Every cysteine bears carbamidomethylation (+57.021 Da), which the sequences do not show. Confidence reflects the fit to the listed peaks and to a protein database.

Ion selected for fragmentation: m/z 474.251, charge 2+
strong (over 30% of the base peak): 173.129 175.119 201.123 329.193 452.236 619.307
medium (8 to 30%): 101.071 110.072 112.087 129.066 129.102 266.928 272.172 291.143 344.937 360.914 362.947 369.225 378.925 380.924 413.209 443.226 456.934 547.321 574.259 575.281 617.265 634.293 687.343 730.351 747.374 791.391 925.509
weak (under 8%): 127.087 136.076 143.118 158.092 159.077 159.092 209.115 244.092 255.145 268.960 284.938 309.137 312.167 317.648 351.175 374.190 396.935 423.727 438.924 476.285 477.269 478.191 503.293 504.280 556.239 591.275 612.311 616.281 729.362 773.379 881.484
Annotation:
- 175.119: y1
- 272.172: y2
- 329.193: y3
- 634.293: y6
- 317.648: y6^2+
- 747.374: y7
- 374.190: y7^2+
- 423.727: y8^2+
- 201.123: b2
- 619.307: b6
- 773.379: b8
- 158.092: y1-NH3
- 255.145: y2-NH3
- 312.167: y3-NH3
- 616.281: y6-H2O
- 617.265: y6-NH3
- 309.137: y6-NH3^2+
- 729.362: y7-H2O
- 730.351: y7-NH3
- 173.129: a2
- 112.087: Imm-R-NH3
Proposed sequence: TVLPADGPR and a sodium ion in place of a proton (+21.982 Da), position not fixed by the fragments - 90%
Observed mass: 946.487 Da

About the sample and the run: Sample source (organism): Rattus norvegicus. Recorded for this sample: method: nanoLC-MS/MS, data-dependent acquisition, label-free. The proteins were cleaved with trypsin.